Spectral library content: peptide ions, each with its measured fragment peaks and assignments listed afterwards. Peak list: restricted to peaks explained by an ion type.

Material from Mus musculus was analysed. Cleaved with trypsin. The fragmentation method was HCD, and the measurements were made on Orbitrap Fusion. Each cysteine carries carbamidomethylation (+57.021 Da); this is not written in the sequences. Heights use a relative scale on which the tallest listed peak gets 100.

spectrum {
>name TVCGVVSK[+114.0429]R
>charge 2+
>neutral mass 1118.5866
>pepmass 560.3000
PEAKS
    1018.5532; 2 (y8)
    919.4783; 100 (y7)
    902.4534; 4 (y7-NH3)
    759.4471; 56 (y6)
    702.4270; 16 (y5)
    603.3576; 50 (y4)
    586.3303; 2 (y4-NH3)
    504.2880; 26 (y3)
    499.2349; 2 (b5-H2O)
    487.2669; 2 (y3-NH3)
    460.2421; 11 (y7 2+)
    451.2381; 3 (y7-H2O 2+)
    418.1766; 4 (b4)
    417.2600; 3 (y2)
    416.1956; 3 (internal VCGV)
    400.1688; 2 (b4-H2O)
    361.1533; 3 (b3)
    330.1751; 1 (internal SK[+114.0429])
    317.1275; 19 (internal VCG)
    260.1064; 2 (internal VC)
    218.0584; 12 (internal CG)
    201.1234; 15 (b2)
    175.1191; 9 (y1)
    173.1284; 65 (a2)
    133.0430; 17 (Imm-C(cam))
}
Est. probability: 99%

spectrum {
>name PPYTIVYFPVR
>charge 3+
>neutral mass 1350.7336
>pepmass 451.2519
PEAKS
    834.4381; 8 (b7)
    816.4214; 1 (b7-H2O)
    780.4382; 7 (y6)
    681.3718; 62 (y5)
    671.3765; 45 (b6)
    664.3407; 1 (y5-NH3)
    653.3669; 4 (b6-H2O)
    643.3805; 13 (a6)
    572.3080; 47 (b5)
    554.2982; 19 (b5-H2O)
    544.3127; 21 (a5)
    518.3083; 50 (y4)
    501.2844; 9 (y4-NH3)
    459.2229; 38 (b4)
    447.2606; 2 (y7 2+)
    441.2128; 18 (b4-H2O)
    431.2285; 4 (a4)
    371.2396; 100 (y3)
    362.1696; 5 (internal PYT)
    358.1754; 12 (b3)
    354.2125; 20 (y3-NH3)
    353.2280; 5 (y3-H2O)
    344.1595; 4 (internal PYT-H2O)
    330.1795; 2 (a3)
    311.1382; 3 (internal YF)
    283.1440; 11 (internal YF-CO)
    274.1871; 8 (y2)
    261.1234; 3 (internal PY)
    259.6575; 2 (y4 2+)
    257.1600; 5 (y2-NH3)
    245.1286; 2 (internal FP)
    233.1277; 2 (internal PY-CO)
    197.1283; 9 (internal PV)
    186.1237; 13 (y3 2+)
    175.1187; 31 (y1)
    169.1331; 8 (internal PV-CO)
    167.1179; 1 (a2)
    158.0919; 2 (y1-NH3)
    136.0756; 75 (Imm-Y)
    120.0806; 66 (Imm-F)
}
Est. probability: 99%

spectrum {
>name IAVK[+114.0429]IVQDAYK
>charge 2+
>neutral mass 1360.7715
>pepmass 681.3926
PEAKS
    1248.6990; 10 (y10)
    1177.6564; 23 (y9)
    1078.5896; 53 (y8)
    1061.5702; 3 (y8-NH3)
    964.5461; 5 (b8-NH3)
    836.4518; 100 (y7)
    819.4270; 3 (y7-NH3)
    738.4808; 3 (b6)
    723.3674; 70 (y6)
    639.4206; 6 (b5)
    607.2674; 8 (y5-NH3)
    606.2861; 6 (y5-H2O)
    589.3340; 20 (y9 2+)
    539.7984; 24 (y8 2+)
    526.3347; 13 (b4)
    496.2401; 18 (y4)
    482.7782; 5 (b8-NH3 2+)
    455.2984; 12 (internal VK[+114.0429]I)
    414.1975; 4 (internal VQDA)
    413.2497; 9 (internal AVK[+114.0429])
    381.2128; 14 (y3)
    356.2288; 11 (internal K[+114.0429]I)
    342.2141; 7 (internal VK[+114.0429])
    328.2347; 5 (internal K[+114.0429]I-CO)
    315.1291; 4 (internal QDA)
    310.1762; 15 (y2)
    284.1982; 6 (b3)
    185.1284; 43 (b2)
    157.1335; 18 (a2)
    147.1127; 15 (y1)
    136.0758; 9 (Imm-Y)
    130.0864; 7 (y1-NH3)
    129.1022; 17 (y1-H2O)
}
Est. probability: 99%

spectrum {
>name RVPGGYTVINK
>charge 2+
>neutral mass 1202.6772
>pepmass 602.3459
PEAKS
    1057.5804; 29 (b10)
    1029.5812; 8 (y10-H2O)
    948.5164; 8 (y9)
    943.5359; 66 (b9)
    931.4826; 2 (y9-NH3)
    926.5134; 2 (b9-NH3)
    915.5417; 62 (a9)
    830.4528; 100 (b8)
    813.4249; 3 (b8-NH3)
    812.4431; 2 (b8-H2O)
    802.4575; 47 (a8)
    731.3839; 46 (b7)
    713.3724; 23 (b7-H2O)
    703.3904; 5 (a7)
    630.3324; 12 (b6)
    593.8343; 12 (p-NH3 2+)
    593.3412; 2 (p-H2O 2+)
    575.2833; 2 (internal PGGYTV)
    473.3067; 3 (y4)
    467.2719; 4 (b5)
    415.7268; 4 (b8 2+)
    406.7235; 11 (b8-H2O 2+)
    374.2398; 17 (y3)
    366.1951; 10 (b7 2+)
    357.1865; 11 (b7-H2O 2+)
    261.1555; 47 (y2)
    256.1761; 7 (b2)
    244.1287; 18 (y2-NH3)
    243.1453; 5 (y2-H2O)
    228.1806; 4 (a2)
    228.1339; 6 (internal IN)
    147.1126; 20 (y1)
    136.0754; 3 (Imm-Y)
    130.0862; 10 (y1-NH3)
    129.1022; 33 (y1-H2O)
}
Est. probability: 99%